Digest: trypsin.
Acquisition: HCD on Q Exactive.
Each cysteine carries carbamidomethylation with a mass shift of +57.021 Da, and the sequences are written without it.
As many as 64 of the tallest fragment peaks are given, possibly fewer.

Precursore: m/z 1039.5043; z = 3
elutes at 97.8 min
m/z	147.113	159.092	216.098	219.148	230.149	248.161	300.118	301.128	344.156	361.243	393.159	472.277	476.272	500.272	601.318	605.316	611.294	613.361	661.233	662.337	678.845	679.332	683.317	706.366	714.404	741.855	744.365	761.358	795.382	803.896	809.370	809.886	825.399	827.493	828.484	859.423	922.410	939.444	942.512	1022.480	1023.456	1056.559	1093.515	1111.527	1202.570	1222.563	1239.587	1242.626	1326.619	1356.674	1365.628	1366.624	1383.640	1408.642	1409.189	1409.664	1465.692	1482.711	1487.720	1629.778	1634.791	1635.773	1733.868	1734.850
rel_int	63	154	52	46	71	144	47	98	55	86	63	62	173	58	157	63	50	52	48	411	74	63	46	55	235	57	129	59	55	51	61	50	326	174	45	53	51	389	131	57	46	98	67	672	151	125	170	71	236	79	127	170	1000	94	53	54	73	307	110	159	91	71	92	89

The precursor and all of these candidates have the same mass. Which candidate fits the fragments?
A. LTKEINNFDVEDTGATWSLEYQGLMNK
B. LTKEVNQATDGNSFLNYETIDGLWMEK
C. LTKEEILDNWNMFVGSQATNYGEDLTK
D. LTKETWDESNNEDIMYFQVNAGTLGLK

C fits best.

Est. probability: 99%
Fragment matches: 147.113 -> y1 | 159.092 -> Imm-W | 216.098 -> int(SQ) | 230.149 -> y2-H2O | 248.161 -> y2 | 301.128 -> int(NW) | 344.156 -> int(GSQA) | 361.243 -> y3 | 393.159 -> int(NMF) | 472.277 -> b4 | 476.272 -> y4 | 500.272 -> int(KEEI) | 601.318 -> b5 | 605.316 -> y5 | 611.294 -> y11-H2O^2+ | 662.337 -> y6 | 678.845 -> b11^2+ | 683.317 -> y13-H2O^2+ | 714.404 -> b6 | 741.855 -> y14^2+ | 744.365 -> b12^2+ | 825.399 -> y7 | 827.493 -> b7 | 922.410 -> y8-NH3 | 939.444 -> y8 | 942.512 -> b8 | 1022.480 -> y9-H2O | 1023.456 -> y9-NH3 | 1056.559 -> b9 | 1093.515 -> y10-H2O | 1111.527 -> y10 | 1222.563 -> y11-NH3 | 1239.587 -> y11 | 1326.619 -> y12 | 1356.674 -> b11 | 1365.628 -> y13-H2O | 1366.624 -> y13-NH3 | 1383.640 -> y13 | 1465.692 -> y14-NH3 | 1482.711 -> y14 | 1487.720 -> b12 | 1629.778 -> y15 | 1634.791 -> b13 | 1733.868 -> b14